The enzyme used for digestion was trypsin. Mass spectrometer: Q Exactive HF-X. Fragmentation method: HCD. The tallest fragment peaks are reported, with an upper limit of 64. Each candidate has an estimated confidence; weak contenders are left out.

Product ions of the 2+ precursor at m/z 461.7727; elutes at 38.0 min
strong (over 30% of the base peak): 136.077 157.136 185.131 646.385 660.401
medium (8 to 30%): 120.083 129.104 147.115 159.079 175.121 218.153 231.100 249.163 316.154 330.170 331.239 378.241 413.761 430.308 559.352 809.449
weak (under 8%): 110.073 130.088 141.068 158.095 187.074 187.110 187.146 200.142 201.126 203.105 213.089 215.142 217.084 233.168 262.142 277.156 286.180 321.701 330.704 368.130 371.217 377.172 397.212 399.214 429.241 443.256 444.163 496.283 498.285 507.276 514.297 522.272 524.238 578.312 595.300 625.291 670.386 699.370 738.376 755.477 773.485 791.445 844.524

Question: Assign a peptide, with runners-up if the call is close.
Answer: IYSEVLAK
Confidence in the match: 99%
Not ruled out: none

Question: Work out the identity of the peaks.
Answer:
y1-18 129.104
y1-17 130.088
Y immonium 136.077
y1 147.115
y2-18 200.142
y2-17 201.126
y2 218.153
a2 249.163
b2 277.156
internal-SEV 316.154
y3 331.239
internal-SEVL 429.241
y4 430.308
y5 559.352
y6 646.385
y7-18 791.445
y7 809.449

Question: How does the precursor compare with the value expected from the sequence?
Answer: The expected m/z is 461.7658, making the error +14.8 ppm.